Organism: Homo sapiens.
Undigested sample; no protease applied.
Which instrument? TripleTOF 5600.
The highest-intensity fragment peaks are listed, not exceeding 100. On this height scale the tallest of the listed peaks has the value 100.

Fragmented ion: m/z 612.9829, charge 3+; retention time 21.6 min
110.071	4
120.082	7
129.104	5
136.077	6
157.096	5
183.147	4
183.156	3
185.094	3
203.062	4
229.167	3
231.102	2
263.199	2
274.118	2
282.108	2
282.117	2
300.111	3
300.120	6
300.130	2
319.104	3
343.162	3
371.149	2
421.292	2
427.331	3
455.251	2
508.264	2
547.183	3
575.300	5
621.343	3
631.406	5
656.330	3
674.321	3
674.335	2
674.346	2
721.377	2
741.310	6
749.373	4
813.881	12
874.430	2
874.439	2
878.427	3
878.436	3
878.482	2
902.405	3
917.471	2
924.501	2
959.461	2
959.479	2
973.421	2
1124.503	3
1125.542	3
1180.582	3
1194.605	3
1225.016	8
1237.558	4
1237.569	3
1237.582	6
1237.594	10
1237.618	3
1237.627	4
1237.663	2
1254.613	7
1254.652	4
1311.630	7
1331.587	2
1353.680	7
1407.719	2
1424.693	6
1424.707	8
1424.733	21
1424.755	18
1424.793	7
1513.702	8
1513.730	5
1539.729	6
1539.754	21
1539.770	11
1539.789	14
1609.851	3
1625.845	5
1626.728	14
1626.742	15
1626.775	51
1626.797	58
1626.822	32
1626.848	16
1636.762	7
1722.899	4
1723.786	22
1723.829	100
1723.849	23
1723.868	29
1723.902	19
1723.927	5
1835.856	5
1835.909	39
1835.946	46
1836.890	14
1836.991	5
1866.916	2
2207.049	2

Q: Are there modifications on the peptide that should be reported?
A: No modification to report.

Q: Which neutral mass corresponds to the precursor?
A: 1835.927 Da. Working: subtract the proton mass 1.00728 from the m/z, then multiply by 3.

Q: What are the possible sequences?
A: LPSDAVGYRQEREGFL
Confidence: almost certain, 99%

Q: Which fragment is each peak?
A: y5+ = 621.34, y7+ = 878.44, y10+ = 1254.61, y11+ = 1353.68, y12+ = 1424.73, y13+ = 1539.75, y14+ = 1626.80, y14++ = 813.88, y15+ = 1723.85, b9+ = 959.48, y9-NH3+ = 1180.58, y10-NH3+ = 1237.59, y12-NH3+ = 1407.72, a2+ = 183.15, internal PSD-H2O = 282.11, internal PSD = 300.12, internal DAVG = 343.16, imm(F) = 120.08, imm(Y) = 136.08

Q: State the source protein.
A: Sodium-coupled neutral amino acid transporter 5 (SLC38A5, Q8WUX1), residues 12 to 27.

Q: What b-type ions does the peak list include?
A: b9.

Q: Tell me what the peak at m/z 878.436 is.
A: The identity of the m/z 878.436 peak is y7+: the last 7 residues (QEREGFL), charge 1+.

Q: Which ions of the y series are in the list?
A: y5, y7, y10, y11, y12, y13, y14 and y15.